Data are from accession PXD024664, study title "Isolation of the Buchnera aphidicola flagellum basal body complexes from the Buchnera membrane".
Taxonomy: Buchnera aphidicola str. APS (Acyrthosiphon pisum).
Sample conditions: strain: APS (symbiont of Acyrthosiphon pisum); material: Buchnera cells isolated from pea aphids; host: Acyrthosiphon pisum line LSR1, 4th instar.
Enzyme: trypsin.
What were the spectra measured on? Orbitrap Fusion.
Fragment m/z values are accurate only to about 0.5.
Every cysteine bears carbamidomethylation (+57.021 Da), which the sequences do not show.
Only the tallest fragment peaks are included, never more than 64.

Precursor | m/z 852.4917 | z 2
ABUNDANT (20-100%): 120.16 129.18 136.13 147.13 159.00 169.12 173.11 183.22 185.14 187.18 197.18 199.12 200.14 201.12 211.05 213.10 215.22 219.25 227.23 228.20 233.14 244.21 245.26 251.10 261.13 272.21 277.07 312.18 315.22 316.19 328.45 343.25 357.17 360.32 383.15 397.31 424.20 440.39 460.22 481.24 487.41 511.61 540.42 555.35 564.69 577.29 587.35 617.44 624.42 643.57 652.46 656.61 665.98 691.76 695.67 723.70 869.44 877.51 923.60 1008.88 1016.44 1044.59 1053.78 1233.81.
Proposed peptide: M(ox)IPIPENQLPVVLPK
Assignment confidence: near certain
PTMs: oxidation on M1
Calculated mass: 1702.9692 Da
Mass error: -0.2 ppm
Share of listed intensity explained: 25%
Backbone bonds with an ion: 8 of 14
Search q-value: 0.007
Protein match: Leucine--tRNA ligase (leuS, P57519)
Neutral mass: 1702.969 Da
Order not shown by the fragments: M1-I2, P3-I4, P5-Q8
Peak identities:
m/z 147.13: y1
m/z 244.21: y2
m/z 357.17: y3
m/z 555.35: y5
m/z 652.46: y6
m/z 383.15: y7^2
m/z 1233.81: y11
m/z 617.44: y11^2
m/z 261.13: b2
m/z 227.23: y2-17
m/z 120.16: a1
m/z 233.14: a2
m/z 540.42: a5